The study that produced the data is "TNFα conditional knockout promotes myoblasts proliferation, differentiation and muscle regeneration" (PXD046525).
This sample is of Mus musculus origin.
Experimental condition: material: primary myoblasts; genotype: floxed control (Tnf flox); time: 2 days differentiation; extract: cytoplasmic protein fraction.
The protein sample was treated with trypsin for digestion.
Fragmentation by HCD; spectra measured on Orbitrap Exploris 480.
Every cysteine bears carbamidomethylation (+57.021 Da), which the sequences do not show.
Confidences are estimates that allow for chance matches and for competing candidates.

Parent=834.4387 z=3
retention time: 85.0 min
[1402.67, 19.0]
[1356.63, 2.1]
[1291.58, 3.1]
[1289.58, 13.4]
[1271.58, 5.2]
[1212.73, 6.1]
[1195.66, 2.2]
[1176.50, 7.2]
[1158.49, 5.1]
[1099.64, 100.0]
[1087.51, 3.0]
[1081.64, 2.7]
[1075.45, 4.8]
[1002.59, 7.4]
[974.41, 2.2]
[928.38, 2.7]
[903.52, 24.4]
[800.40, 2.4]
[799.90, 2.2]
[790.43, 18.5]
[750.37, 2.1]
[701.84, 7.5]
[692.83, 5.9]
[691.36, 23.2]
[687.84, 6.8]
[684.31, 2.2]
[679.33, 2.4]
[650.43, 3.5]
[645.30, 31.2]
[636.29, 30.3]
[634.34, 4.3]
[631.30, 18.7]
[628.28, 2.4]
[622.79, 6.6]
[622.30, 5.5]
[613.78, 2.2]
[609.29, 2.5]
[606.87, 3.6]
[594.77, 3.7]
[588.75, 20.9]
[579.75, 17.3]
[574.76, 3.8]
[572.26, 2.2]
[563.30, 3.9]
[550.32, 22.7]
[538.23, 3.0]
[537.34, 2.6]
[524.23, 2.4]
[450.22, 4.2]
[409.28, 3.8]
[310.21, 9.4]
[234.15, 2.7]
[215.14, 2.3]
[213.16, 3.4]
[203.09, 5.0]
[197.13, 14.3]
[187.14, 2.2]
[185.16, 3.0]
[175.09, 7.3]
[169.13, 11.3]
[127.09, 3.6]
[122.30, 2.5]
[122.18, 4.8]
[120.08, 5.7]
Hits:
* AMESHKDEFTIIPVLVGALSESK: 99%
Modified residues: none | Monoisotopic mass: 2500.2883 Da | Mass error: +2.4 ppm | Protein match: Protein MEMO1 (Memo1, Q91VH6) | Position in protein: 143-165
Annotation:
  234.15 y(2)
  450.22 y(4)
  563.30 y(5)
  634.34 y(6)
  691.36 y(7)
  790.43 y(8)
  903.52 y(9)
  1002.59 y(10)
  1099.64 y(11)
  550.32 y(11)^2
  1212.73 y(12)
  606.87 y(12)^2
  203.09 b(2)
  684.31 b(6)
  928.38 b(8)
  1075.45 b(9)
  538.23 b(9)^2
  1176.50 b(10)
  588.75 b(10)^2
  1289.58 b(11)
  645.30 b(11)^2
  1402.67 b(12)
  701.84 b(12)^2
  750.37 b(13)^2
  799.90 b(14)^2
  1158.49 b(10)-18
  579.75 b(10)-18^2
  1271.58 b(11)-18
  636.29 b(11)-18^2
  692.83 b(12)-18^2
  175.09 a(2)
  169.13 PV-28 internal
  185.16 VL-28 internal
  187.14 TI-28 internal
  197.13 PV internal
  213.16 VL internal
  215.14 TI internal
  310.21 IPV internal
  409.28 PVLV internal
  537.34 PVLVGA internal
  120.08 immonium F
  800.40 b(14)^2 isotope